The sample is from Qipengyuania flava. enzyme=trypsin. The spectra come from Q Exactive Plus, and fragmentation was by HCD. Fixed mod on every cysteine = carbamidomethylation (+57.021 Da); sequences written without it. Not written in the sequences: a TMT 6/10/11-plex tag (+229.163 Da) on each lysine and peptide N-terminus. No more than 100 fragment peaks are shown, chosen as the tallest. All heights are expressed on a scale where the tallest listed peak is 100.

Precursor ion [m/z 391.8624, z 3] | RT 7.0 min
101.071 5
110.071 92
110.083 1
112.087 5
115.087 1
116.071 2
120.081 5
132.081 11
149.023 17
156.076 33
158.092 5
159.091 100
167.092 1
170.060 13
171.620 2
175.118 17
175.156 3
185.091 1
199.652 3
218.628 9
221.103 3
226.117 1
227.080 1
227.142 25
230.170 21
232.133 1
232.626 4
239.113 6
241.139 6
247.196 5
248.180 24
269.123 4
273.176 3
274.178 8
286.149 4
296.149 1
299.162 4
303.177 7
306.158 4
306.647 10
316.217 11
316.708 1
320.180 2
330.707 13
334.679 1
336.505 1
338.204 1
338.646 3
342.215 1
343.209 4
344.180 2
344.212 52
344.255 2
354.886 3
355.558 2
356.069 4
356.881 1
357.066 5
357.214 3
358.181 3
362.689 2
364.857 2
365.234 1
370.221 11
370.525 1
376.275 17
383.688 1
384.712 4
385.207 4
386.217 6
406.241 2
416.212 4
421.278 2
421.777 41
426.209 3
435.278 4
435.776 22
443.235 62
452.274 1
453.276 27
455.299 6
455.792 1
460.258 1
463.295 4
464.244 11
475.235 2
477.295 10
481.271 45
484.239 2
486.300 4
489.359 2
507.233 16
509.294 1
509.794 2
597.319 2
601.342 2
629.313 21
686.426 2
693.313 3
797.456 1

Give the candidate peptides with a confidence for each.
- NHWGM(ox)QR	99%

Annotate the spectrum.
175.118 [y(1)], 303.177 [y(2)], 507.233 [y(4)], 693.313 [y(5)], 344.212 [b(1)], 481.271 [b(2)], 241.139 [b(2)^2], 362.689 [b(4)^2], 158.092 [y(1)-17], 286.149 [y(2)-17], 443.235 [y(4)-64], 629.313 [y(5)-64], 338.646 [y(5)-17^2], 464.244 [b(2)-17], 232.133 [b(2)-18^2], 232.626 [b(2)-17^2], 316.217 [a(1)], 453.276 [a(2)], 101.071 [imm. Q], 110.071 [imm. H], 112.087 [imm. R-17], 159.091 [imm. W], 230.170 [whole tag]